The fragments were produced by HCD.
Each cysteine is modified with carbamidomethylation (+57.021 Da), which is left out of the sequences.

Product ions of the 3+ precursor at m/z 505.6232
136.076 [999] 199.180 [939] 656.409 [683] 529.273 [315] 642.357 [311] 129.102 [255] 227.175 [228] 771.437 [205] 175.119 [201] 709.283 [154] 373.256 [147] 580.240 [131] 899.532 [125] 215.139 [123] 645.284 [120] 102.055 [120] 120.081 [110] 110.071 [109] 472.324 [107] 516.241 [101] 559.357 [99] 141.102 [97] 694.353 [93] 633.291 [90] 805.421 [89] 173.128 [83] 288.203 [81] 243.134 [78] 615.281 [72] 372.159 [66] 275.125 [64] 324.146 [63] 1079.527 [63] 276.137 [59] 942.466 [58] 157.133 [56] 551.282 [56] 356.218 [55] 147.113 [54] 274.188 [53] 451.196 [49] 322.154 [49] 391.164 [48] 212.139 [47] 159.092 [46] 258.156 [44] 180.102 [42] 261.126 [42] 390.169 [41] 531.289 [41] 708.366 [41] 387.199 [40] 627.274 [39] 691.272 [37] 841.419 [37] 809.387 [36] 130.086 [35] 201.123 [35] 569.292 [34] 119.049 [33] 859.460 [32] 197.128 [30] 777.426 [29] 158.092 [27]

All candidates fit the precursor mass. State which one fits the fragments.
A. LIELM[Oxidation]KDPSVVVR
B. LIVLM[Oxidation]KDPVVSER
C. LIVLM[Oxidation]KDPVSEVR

Final answer: A, LIELM[Oxidation]KDPSVVVR.

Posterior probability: 0.99
Ions assigned: {"Imm-E": 102.06, "y1-NH3+": 158.09, "y1+": 175.12, "a2+": 199.18, "b2+": 227.18, "y2+": 274.19, "b3+": 356.22, "internal ELM[Oxidation]-H2O": 372.16, "y3+": 373.26, "internal ELM[Oxidation]": 390.17, "internal M[Oxidation]KD": 391.16, "y4+": 472.32, "y5+": 559.36, "y6+": 656.41, "y7+": 771.44, "b7+": 859.46, "y8+": 899.53}